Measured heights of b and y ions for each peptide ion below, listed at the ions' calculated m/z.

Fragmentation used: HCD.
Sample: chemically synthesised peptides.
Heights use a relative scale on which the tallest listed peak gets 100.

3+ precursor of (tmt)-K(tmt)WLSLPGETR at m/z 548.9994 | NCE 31
mz: 175.119, ab: 13, assignment: y1
mz: 276.167, ab: 74, assignment: y2
mz: 280.145, ab: 3, assignment: y5++
mz: 294.218, ab: 11, assignment: b1++
mz: 387.257, ab: 13, assignment: b2++
mz: 443.799, ab: 23, assignment: b3++
mz: 462.231, ab: 1, assignment: y4
mz: 487.315, ab: 26, assignment: b4++
mz: 543.857, ab: 42, assignment: b5++
mz: 559.283, ab: 20, assignment: y5
mz: 587.428, ab: 2, assignment: b1
mz: 592.384, ab: 1, assignment: b6++
mz: 620.895, ab: 11, assignment: b7++
mz: 685.416, ab: 100, assignment: b8++
mz: 735.940, ab: 10, assignment: b9++
mz: 759.400, ab: 18, assignment: y7
mz: 773.507, ab: 1, assignment: b2
mz: 872.484, ab: 6, assignment: y8
mz: 973.624, ab: 3, assignment: b4
mz: 1058.563, ab: 7, assignment: y9
mz: 1086.708, ab: 6, assignment: b5

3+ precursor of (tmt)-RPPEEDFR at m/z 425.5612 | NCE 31
mz: 175.119, ab: 8, assignment: y1
mz: 193.639, ab: 1, assignment: b1++
mz: 322.187, ab: 68, assignment: y2
mz: 355.213, ab: 4, assignment: b4++
mz: 386.271, ab: 1, assignment: b1
mz: 419.735, ab: 7, assignment: b5++
mz: 437.214, ab: 4, assignment: y3
mz: 445.206, ab: 4, assignment: y7++
mz: 477.248, ab: 100, assignment: b6++
mz: 550.782, ab: 4, assignment: b7++
mz: 566.257, ab: 6, assignment: y4
mz: 695.299, ab: 3, assignment: y5
mz: 792.352, ab: 3, assignment: y6
mz: 889.405, ab: 1, assignment: y7

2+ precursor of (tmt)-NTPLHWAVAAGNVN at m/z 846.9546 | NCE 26
mz: 232.129, ab: 2, assignment: y2
mz: 403.194, ab: 5, assignment: y4
mz: 445.261, ab: 5, assignment: b2
mz: 474.231, ab: 7, assignment: y5
mz: 525.290, ab: 37, assignment: b7++
mz: 545.268, ab: 15, assignment: y6
mz: 574.824, ab: 49, assignment: b8++
mz: 610.343, ab: 56, assignment: b9++
mz: 644.336, ab: 5, assignment: y7
mz: 645.861, ab: 44, assignment: b10++
mz: 655.398, ab: 7, assignment: b4
mz: 674.372, ab: 27, assignment: b11++
mz: 715.373, ab: 2, assignment: y8
mz: 731.394, ab: 88, assignment: b12++
mz: 780.928, ab: 100, assignment: b13++
mz: 792.457, ab: 20, assignment: b5
mz: 901.453, ab: 2, assignment: y9
mz: 978.536, ab: 10, assignment: b6
mz: 1038.512, ab: 2, assignment: y10
mz: 1049.573, ab: 10, assignment: b7
mz: 1148.641, ab: 17, assignment: b8
mz: 1219.678, ab: 7, assignment: b9
mz: 1290.716, ab: 2, assignment: b10

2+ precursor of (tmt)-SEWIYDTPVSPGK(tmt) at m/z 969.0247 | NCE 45
mz: 317.202, ab: 31, assignment: b1
mz: 376.276, ab: 18, assignment: y1
mz: 433.297, ab: 8, assignment: y2
mz: 446.245, ab: 100, assignment: b2
mz: 530.350, ab: 43, assignment: y3
mz: 617.382, ab: 19, assignment: y4
mz: 632.324, ab: 47, assignment: b3
mz: 716.450, ab: 2, assignment: y5
mz: 745.408, ab: 16, assignment: b4
mz: 746.406, ab: 5, assignment: y11++
mz: 813.503, ab: 5, assignment: y6
mz: 908.472, ab: 4, assignment: b5
mz: 1023.498, ab: 13, assignment: b6

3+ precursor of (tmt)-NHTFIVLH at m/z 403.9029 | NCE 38
mz: 156.077, ab: 100, assignment: y1
mz: 241.140, ab: 19, assignment: b2++
mz: 269.161, ab: 24, assignment: y2
mz: 291.664, ab: 18, assignment: b3++
mz: 344.213, ab: 54, assignment: b1
mz: 365.198, ab: 8, assignment: b4++
mz: 368.229, ab: 6, assignment: y3
mz: 421.740, ab: 1, assignment: b5++
mz: 481.272, ab: 22, assignment: b2
mz: 582.320, ab: 6, assignment: b3
mz: 729.388, ab: 5, assignment: b4
mz: 842.472, ab: 2, assignment: b5

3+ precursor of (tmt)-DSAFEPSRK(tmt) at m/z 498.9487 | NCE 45
mz: 266.692, ab: 5, assignment: y2++
mz: 310.208, ab: 3, assignment: y3++
mz: 345.197, ab: 60, assignment: b1
mz: 358.734, ab: 83, assignment: y4++
mz: 376.276, ab: 59, assignment: y1
mz: 432.229, ab: 33, assignment: b2
mz: 496.790, ab: 5, assignment: y6++
mz: 503.266, ab: 100, assignment: b3
mz: 532.309, ab: 4, assignment: y7++
mz: 575.825, ab: 36, assignment: y8++
mz: 650.335, ab: 53, assignment: b4
mz: 716.462, ab: 7, assignment: y4
mz: 779.377, ab: 32, assignment: b5
mz: 963.462, ab: 3, assignment: b7

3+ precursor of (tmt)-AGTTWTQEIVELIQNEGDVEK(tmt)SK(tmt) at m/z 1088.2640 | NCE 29
mz: 301.207, ab: 14, assignment: b1
mz: 376.276, ab: 48, assignment: y1
mz: 410.786, ab: 31, assignment: y3++
mz: 459.276, ab: 11, assignment: b3
mz: 463.308, ab: 36, assignment: y2
mz: 524.842, ab: 100, assignment: y5++
mz: 560.324, ab: 25, assignment: b4
mz: 610.866, ab: 47, assignment: y7++
mz: 675.387, ab: 26, assignment: y8++
mz: 732.409, ab: 18, assignment: y9++
mz: 746.403, ab: 44, assignment: b5
mz: 796.438, ab: 24, assignment: y10++
mz: 820.566, ab: 18, assignment: y3
mz: 847.451, ab: 34, assignment: b6
mz: 852.980, ab: 29, assignment: y11++
mz: 909.522, ab: 52, assignment: y12++
mz: 949.608, ab: 21, assignment: y4
mz: 974.044, ab: 34, assignment: y13++
mz: 975.510, ab: 36, assignment: b7
mz: 1023.578, ab: 17, assignment: y14++
mz: 1048.677, ab: 15, assignment: y5
mz: 1080.120, ab: 24, assignment: y15++
mz: 1104.552, ab: 92, assignment: b8
mz: 1144.641, ab: 15, assignment: y16++
mz: 1163.704, ab: 15, assignment: y6
mz: 1217.636, ab: 59, assignment: b9
mz: 1220.725, ab: 46, assignment: y7
mz: 1259.194, ab: 16, assignment: y18++
mz: 1316.705, ab: 45, assignment: b10
mz: 1349.768, ab: 25, assignment: y8
mz: 1400.742, ab: 16, assignment: b21++
mz: 1402.758, ab: 20, assignment: y20++
mz: 1444.258, ab: 15, assignment: b22++
mz: 1445.747, ab: 52, assignment: b11
mz: 1463.811, ab: 59, assignment: y9
mz: 1558.831, ab: 37, assignment: b12
mz: 1591.869, ab: 53, assignment: y10
mz: 1671.916, ab: 33, assignment: b13
mz: 1704.953, ab: 21, assignment: y11
mz: 1799.974, ab: 14, assignment: b14

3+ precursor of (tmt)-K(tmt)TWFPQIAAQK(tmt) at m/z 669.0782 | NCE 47
mz: 294.218, ab: 28, assignment: b1++
mz: 344.742, ab: 85, assignment: b2++
mz: 376.276, ab: 90, assignment: y1
mz: 437.781, ab: 100, assignment: b3++
mz: 504.334, ab: 54, assignment: y2
mz: 511.315, ab: 61, assignment: b4++
mz: 559.842, ab: 7, assignment: b5++
mz: 575.371, ab: 54, assignment: y3
mz: 587.428, ab: 49, assignment: b1
mz: 623.871, ab: 27, assignment: b6++
mz: 646.409, ab: 73, assignment: y4
mz: 688.476, ab: 32, assignment: b2
mz: 759.493, ab: 22, assignment: y5
mz: 874.555, ab: 20, assignment: b3
mz: 887.551, ab: 5, assignment: y6
mz: 984.604, ab: 9, assignment: y7
mz: 1021.624, ab: 12, assignment: b4
mz: 1131.672, ab: 2, assignment: y8
mz: 1246.735, ab: 2, assignment: b6

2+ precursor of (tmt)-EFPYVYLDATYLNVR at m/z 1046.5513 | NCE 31
mz: 175.119, ab: 15, assignment: y1
mz: 274.187, ab: 4, assignment: y2
mz: 359.213, ab: 91, assignment: b1
mz: 388.230, ab: 4, assignment: y3
mz: 501.314, ab: 4, assignment: y4
mz: 506.281, ab: 100, assignment: b2
mz: 603.334, ab: 7, assignment: b3
mz: 664.378, ab: 5, assignment: y5
mz: 765.425, ab: 5, assignment: y6
mz: 766.397, ab: 18, assignment: b4
mz: 793.914, ab: 2, assignment: y13++
mz: 836.462, ab: 55, assignment: y7
mz: 865.466, ab: 24, assignment: b5
mz: 867.448, ab: 4, assignment: y14++
mz: 951.489, ab: 10, assignment: y8
mz: 1028.529, ab: 12, assignment: b6
mz: 1064.573, ab: 10, assignment: y9
mz: 1141.613, ab: 5, assignment: b7
mz: 1227.637, ab: 18, assignment: y10
mz: 1256.640, ab: 14, assignment: b8
mz: 1326.705, ab: 5, assignment: y11
mz: 1327.677, ab: 4, assignment: b9
mz: 1428.725, ab: 1, assignment: b10
mz: 1489.769, ab: 2, assignment: y12
mz: 1586.821, ab: 12, assignment: y13
mz: 1733.890, ab: 2, assignment: y14

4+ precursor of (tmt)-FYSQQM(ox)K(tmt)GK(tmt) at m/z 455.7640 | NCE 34
mz: 376.276, ab: 15, assignment: y1
mz: 395.781, ab: 51, assignment: y3++
mz: 433.297, ab: 33, assignment: y2
mz: 469.299, ab: 26, assignment: y4++
mz: 533.328, ab: 27, assignment: y5++
mz: 540.302, ab: 100, assignment: b2
mz: 597.357, ab: 4, assignment: y6++
mz: 627.334, ab: 14, assignment: b3
mz: 640.873, ab: 5, assignment: y7++
mz: 755.393, ab: 6, assignment: b4

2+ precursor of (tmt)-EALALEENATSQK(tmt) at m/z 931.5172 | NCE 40
mz: 359.213, ab: 83, assignment: b1
mz: 376.276, ab: 40, assignment: y1
mz: 430.250, ab: 100, assignment: b2
mz: 504.334, ab: 19, assignment: y2
mz: 543.334, ab: 88, assignment: b3
mz: 591.366, ab: 29, assignment: y3
mz: 614.371, ab: 87, assignment: b4
mz: 692.414, ab: 19, assignment: y4
mz: 727.455, ab: 31, assignment: b5
mz: 763.451, ab: 13, assignment: y5
mz: 856.498, ab: 24, assignment: b6
mz: 877.494, ab: 11, assignment: y6
mz: 985.540, ab: 14, assignment: b7
mz: 1006.537, ab: 8, assignment: y7
mz: 1099.583, ab: 11, assignment: b8
mz: 1135.579, ab: 7, assignment: y8
mz: 1170.620, ab: 5, assignment: b9
mz: 1248.663, ab: 5, assignment: y9
mz: 1271.668, ab: 1, assignment: b10
mz: 1319.700, ab: 5, assignment: y10
mz: 1432.785, ab: 1, assignment: y11
mz: 1503.822, ab: 1, assignment: y12